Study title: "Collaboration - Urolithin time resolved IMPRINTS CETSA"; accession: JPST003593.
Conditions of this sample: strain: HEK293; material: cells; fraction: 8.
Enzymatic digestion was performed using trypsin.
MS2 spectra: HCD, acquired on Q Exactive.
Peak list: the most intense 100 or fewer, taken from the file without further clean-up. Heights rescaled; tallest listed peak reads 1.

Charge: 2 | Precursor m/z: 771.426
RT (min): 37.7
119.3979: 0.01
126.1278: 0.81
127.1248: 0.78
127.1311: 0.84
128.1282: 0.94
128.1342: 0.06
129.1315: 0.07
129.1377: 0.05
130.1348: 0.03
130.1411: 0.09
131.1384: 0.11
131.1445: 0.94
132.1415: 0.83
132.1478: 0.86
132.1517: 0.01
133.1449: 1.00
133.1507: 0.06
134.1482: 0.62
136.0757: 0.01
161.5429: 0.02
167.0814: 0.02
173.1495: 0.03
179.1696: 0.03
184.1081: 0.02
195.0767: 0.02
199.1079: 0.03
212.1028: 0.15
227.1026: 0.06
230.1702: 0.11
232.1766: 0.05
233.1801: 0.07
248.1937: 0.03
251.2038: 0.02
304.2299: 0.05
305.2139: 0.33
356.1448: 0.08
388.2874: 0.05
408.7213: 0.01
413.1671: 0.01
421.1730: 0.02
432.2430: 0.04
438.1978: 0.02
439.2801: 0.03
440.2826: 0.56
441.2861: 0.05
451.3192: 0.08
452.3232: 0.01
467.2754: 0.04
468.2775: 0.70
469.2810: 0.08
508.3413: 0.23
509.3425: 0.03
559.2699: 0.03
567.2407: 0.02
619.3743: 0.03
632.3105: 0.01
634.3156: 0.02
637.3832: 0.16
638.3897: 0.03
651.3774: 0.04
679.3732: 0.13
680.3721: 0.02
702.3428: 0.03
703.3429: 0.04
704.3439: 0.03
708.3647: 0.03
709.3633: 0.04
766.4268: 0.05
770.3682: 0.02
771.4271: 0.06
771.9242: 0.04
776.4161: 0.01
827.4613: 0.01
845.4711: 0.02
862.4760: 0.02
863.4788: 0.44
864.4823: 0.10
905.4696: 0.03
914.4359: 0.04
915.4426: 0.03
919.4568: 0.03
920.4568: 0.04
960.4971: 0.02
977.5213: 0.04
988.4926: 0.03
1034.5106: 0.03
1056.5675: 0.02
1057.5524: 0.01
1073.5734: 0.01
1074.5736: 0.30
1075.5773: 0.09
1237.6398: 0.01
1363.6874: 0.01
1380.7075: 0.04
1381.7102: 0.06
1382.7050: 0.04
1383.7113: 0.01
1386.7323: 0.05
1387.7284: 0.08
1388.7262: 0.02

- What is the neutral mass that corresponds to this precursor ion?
  1540.837 Da, obtained as 2 × (m/z − 1.00728).

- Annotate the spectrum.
  y1 +K(tmtpro) 451.32 | y2 +G 508.34 | y3 +E 637.38 | y4 +E 766.43 | y5 +P 863.48 | y5 2+ 432.24 | y6 +N 977.52 | y7 +P 1074.57 | b1 +(tmtpro)-Y 468.28 | b3 +PN 679.37 | b5 +PE 905.47 | b6 +E 1034.51 | y3-H2O 619.37 | y5-H2O 845.47 | y6-NH3 960.50 | y7-H2O 1056.57 | y7-NH3 1057.55 | a1 440.28 | a3 651.38 | precursor 2+ 771.43 | int. PN-CO 184.11 | int. PE-CO 199.11 | int. PN 212.10 | int. PE 227.10 | int. PEE 356.14 | int. PEEG 413.17 | int. PNPE 438.20 | int. PNPEE 567.24 | imm Y 136.08 | cleaved tag 305.21 | tag reporter 126.13 | tag reporter 127.12 | tag reporter 127.13 | tag reporter 128.13 | tag reporter 128.13 | tag reporter 129.13 | tag reporter 129.14 | tag reporter 130.13 | tag reporter 130.14 | tag reporter 131.14 | tag reporter 131.14 | tag reporter 132.14 | tag reporter 132.15 | tag reporter 132.15 | tag reporter 133.14 | tag reporter 133.15 | tag reporter 134.15 | a1 isotope 441.29 | y1 isotope 452.32 | b1 isotope 469.28 | y2 isotope 509.34 | y3 isotope 638.39 | b3 isotope 680.37 | precursor 2+ isotope 771.92 | y5 isotope 864.48 | y7 isotope 1075.58

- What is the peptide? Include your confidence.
  (tmtpro)-YPNPEEGK(tmtpro) (confidence 99%)

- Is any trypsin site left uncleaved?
  It has none.

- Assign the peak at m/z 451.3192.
  Peak at m/z 451.3192, assigned y1: the last residue (K), charge 1+.